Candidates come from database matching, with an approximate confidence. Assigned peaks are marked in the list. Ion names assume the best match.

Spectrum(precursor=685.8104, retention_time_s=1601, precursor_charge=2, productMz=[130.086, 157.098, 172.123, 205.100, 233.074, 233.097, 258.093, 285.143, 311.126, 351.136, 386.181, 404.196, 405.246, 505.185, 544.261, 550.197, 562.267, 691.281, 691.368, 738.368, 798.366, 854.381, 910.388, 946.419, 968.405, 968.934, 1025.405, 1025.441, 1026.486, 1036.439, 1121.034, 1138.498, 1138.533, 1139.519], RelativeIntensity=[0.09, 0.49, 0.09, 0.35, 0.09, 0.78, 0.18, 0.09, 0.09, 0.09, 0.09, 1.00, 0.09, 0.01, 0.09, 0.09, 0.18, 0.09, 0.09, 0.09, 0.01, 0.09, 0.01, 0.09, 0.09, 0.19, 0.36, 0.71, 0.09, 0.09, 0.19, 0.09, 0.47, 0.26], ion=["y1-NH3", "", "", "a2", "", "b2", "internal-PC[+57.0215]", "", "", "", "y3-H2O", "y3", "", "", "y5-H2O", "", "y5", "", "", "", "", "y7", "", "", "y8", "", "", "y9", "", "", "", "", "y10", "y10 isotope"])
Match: TMIGNYEGTPC[+57.0215]K
Estimated probability: 99%
Calculated monoisotopic mass: 1369.6006 Da | Error: +4.1 ppm | Share of listed intensity explained: 63% | Observed mass: 1369.606 Da

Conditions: The sample analysed here came from Vitis vinifera. Experimental condition: material: leaf apoplastic fluid; extract: apoplastic proteins, methanol/ammonium acetate precipitated, in-gel trypsin digest. The proteins underwent trypsin digestion. Instrument | TripleTOF 6600.